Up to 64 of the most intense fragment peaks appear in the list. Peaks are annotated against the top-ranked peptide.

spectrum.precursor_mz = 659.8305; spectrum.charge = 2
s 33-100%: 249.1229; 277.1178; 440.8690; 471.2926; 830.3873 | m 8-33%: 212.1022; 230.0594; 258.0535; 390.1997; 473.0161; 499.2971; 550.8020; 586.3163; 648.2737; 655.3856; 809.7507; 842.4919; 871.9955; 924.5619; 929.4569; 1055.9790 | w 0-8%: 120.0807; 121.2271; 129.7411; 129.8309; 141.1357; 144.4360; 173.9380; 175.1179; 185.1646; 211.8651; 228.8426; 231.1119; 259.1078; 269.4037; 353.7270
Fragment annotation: 471.2926 is y4, 586.3163 is y5, 830.3873 is y7, 929.4569 is y8, 277.1178 is b2, 390.1997 is b3, 259.1078 is b2-H2O, 249.1229 is a2, 212.1022 is int PN, 120.0807 is imm(F)
Likeliest peptide: EFLVEDDPNLK
ID confidence: 99%
PTMs: none
Formula: C59H91N13O21
Mass error: +0.9 ppm
Intensity explained: 57%
Bond coverage: 5 of 10
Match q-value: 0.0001
Precursor neutral mass: 1317.646 Da

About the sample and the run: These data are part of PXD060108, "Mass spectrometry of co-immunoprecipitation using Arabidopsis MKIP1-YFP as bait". Source organism: Arabidopsis thaliana. The sample: strain: Col-0; extract: anti-YFP co-immunoprecipitate. The protein sample was treated with trypsin for digestion. The instrument was Q Exactive. Fragment m/z values are singly charged equivalents where a charge could be assigned, and as recorded otherwise.